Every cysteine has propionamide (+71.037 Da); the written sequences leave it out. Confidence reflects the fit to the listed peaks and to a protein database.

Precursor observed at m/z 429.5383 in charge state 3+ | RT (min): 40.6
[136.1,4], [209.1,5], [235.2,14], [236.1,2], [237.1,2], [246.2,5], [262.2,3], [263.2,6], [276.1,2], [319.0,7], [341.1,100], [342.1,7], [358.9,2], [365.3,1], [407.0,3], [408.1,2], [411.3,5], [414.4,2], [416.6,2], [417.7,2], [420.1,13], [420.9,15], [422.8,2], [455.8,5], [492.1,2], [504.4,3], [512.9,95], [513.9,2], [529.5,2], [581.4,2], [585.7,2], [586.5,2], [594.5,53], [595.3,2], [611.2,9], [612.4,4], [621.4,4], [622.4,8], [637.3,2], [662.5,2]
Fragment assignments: 262.2 y2 +DK | 455.8 y7^2 | 512.9 y8^2 +N | 594.5 y9^2 +Y | 263.2 b2 +VY | 611.2 b5 +NFS | 235.2 a2 | 136.1 imm(Y) | 612.4 b5 isotope
Ranking:
#1 VYNFSEREDK (confidence 0.98)
Formula: C56H83N15O20
Theoretical neutral mass: 1285.5939 Da
Precursor mass error: -0.6 ppm
Cleavages seen: 5 of 9
Order not fixed by the main ion series: F4-S5, E6-E8, D9-K10

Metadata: Source organism: Clostridioides difficile 630. The sample: strain: 630Δerm; material: cells; extract: cytosolic protein fraction; medium: brain heart infusion (BHI) complex medium; time: late exponential phase; internal standard: 15N-labelled cells grown on 15N-CDCM. Peptides were produced with trypsin as the protease. Instrument = LTQ Orbitrap Velos; fragmentation = CID. Expect fragment mass errors of up to 0.5 m/z.